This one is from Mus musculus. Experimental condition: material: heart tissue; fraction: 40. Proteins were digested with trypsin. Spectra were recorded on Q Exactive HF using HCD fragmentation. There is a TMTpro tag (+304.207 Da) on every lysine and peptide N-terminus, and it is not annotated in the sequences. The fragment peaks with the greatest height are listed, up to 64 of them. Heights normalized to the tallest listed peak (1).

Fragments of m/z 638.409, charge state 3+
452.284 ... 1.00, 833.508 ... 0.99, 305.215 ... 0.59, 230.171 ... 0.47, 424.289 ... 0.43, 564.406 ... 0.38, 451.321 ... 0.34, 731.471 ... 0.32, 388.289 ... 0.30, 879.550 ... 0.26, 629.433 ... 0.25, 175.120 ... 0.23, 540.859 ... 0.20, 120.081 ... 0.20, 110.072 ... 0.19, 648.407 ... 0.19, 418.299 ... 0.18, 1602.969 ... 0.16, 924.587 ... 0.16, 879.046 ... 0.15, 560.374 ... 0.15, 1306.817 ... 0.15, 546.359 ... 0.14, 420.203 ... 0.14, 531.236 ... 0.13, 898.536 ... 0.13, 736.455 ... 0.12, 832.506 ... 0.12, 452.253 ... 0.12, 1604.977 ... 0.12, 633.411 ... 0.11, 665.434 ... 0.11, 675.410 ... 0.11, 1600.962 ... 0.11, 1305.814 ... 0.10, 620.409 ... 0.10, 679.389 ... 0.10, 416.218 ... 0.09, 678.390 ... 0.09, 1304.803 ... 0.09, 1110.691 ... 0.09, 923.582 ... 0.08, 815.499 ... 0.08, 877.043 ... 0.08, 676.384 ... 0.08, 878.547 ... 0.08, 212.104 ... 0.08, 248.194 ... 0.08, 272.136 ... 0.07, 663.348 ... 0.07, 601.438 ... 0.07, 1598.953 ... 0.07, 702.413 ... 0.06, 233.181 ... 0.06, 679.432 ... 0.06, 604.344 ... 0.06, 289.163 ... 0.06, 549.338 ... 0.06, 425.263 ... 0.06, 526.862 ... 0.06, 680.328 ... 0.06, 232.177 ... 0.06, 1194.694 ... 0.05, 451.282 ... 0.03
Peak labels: 120.081: imm. F, 305.215: whole tag, 424.289: a1+, 451.321: y1+, 452.284: b1+, 540.859: b4++, 549.338: b2+, 564.406: y2+, 620.409: a3+, 629.433: internal-PVK, 633.411: y6++, 648.407: b3+, 675.410: b7++, 679.432: y3+, 702.413: internal-KPGD, 731.471: y8++, 736.455: y4+, 815.499: y5-H2O+, 833.508: y5+, 898.536: internal-PVKPGD
Match: FPVKPGDLK, 99%
Chemical formula: C72[13C]21H152N14[15N]6O21
Explained intensity: 52%
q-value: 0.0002
From protein: Cullin-4A (Cul4a, Q3TCH7)
Protein positions: 725-733
Order not shown by the fragments: none